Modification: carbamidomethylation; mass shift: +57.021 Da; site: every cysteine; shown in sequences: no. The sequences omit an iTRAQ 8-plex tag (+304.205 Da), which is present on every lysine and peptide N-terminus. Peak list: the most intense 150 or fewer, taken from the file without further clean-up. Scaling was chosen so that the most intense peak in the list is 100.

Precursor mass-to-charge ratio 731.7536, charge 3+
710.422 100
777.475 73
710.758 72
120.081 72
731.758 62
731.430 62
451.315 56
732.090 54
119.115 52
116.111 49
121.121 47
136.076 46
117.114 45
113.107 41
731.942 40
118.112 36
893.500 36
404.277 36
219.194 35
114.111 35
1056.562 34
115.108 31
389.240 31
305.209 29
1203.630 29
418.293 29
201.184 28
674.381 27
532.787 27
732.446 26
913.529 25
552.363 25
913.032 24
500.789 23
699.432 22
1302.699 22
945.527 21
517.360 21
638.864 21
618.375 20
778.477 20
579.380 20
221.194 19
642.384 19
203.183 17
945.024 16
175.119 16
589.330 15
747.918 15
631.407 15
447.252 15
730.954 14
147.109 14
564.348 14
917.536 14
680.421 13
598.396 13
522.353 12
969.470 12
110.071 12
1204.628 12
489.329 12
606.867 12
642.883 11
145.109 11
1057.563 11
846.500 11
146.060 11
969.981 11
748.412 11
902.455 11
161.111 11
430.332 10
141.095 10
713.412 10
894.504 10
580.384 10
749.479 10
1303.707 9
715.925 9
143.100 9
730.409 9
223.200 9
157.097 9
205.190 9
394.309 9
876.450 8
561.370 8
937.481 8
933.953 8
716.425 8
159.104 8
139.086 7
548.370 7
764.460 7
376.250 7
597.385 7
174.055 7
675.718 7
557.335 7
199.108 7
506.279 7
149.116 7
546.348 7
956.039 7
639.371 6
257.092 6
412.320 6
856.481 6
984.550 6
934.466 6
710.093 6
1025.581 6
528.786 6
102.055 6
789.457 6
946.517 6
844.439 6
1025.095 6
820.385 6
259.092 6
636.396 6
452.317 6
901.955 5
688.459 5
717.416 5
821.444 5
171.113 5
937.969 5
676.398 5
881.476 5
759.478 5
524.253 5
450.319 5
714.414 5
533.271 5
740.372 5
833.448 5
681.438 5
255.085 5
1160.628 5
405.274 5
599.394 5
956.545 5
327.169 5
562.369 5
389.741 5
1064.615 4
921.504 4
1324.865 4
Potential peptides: {"LLM(ox)RDDLVAFFTK": "high, 95%"}
PTMs: oxidation on M3; Elemental formula: C87[13C]14H165N23[15N]2O26S; Monoisotopic mass: 2192.2489 Da; Error: -4.5 ppm; From protein: Non-specific serine/threonine protein kinase (PHATRDRAFT_42892, B7FPY1); Organism: Phaeodactylum tricornutum; Observed mass: 2192.239 Da
Matched peaks: 710.422 precursor-CH4SO(3+), 710.758 precursor-CH4SO(3+) isotope, 731.758 precursor(3+), 451.315 y1, 732.090 precursor(3+) isotope, 119.115 reporter, 116.111 reporter, 121.121 reporter, 117.114 reporter, 113.107 reporter, 118.112 reporter, 114.111 reporter, 115.108 reporter, 305.209 whole tag, 418.293 b1, 674.381 b9(2+), 532.787 b6(2+), 552.363 y2, 699.432 y3, 638.864 b8(2+), 589.330 b7(2+), 747.918 b10(2+), 917.536 y5, 846.500 y4, 639.371 b8(2+) isotope, 452.317 y1 isotope, 821.444 b11(2+), 1160.628 b7-NH3
Probable co-eluting peptide: LAFQEYFVIPTGAK, 3+, precursor 731.42. Ions: 489.329 b2, 522.353 y2, 636.396 b3, 680.421 y4, 764.460 b4, 777.475 y5, 893.500 b5, 1056.562 b6, 1203.630 b7, 1302.699 b8

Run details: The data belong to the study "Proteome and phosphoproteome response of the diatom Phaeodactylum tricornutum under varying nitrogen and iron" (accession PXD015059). This sample is of Phaeodactylum tricornutum origin. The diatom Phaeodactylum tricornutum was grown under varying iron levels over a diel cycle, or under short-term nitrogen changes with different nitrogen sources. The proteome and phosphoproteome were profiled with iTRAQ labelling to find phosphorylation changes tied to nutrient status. Sample conditions: material: cells. Proteolysis was carried out with trypsin. Tandem mass spectra were obtained on LTQ Orbitrap Velos.